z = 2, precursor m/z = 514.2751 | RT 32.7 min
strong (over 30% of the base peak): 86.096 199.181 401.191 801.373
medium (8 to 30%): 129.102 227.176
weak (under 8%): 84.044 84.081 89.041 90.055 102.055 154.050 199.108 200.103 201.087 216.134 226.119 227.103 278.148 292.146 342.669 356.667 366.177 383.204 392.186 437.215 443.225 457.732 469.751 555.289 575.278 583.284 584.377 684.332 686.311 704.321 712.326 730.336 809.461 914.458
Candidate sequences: {"ILPERAEEA": "99%"}
Modifications: none
Chemical formula: C44H74N12O16
Theoretical neutral mass: 1026.5346 Da
Precursor mass error: +1.0 ppm
Bonds covered: 5 of 8
Residues the ladder does not order: R5-E8
Identified fragments: {"90.055": "y1", "575.278": "y5", "704.321": "y6", "801.373": "y7", "401.191": "y7^2+", "914.458": "y8", "457.732": "y8^2+", "227.176": "b2", "469.751": "b8^2+", "201.087": "y2-18", "686.311": "y6-18", "392.186": "y7-18^2+", "199.181": "a2", "199.108": "int. PE-28", "227.103": "int. PE", "383.204": "int. PER", "583.284": "int. PERAE", "712.326": "int. PERAEE", "84.044": "imm(E-18)", "86.096": "imm(L/I)", "102.055": "imm(E)"}

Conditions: Sample origin: Homo sapiens. Sample details: run type: fraction series; strain: SK-N-MC expressing HLA-A*02:01; material: cells; health: Ewing sarcoma; treatment: interferon gamma; dose: 100 IU/mL; time: 24 h; extract: HLA class I peptides (bb7.2 immunoprecipitation); fraction: 1. Was there a digestion step? No, the peptides were measured without protease treatment. Instrument: Orbitrap Fusion; fragmentation: HCD.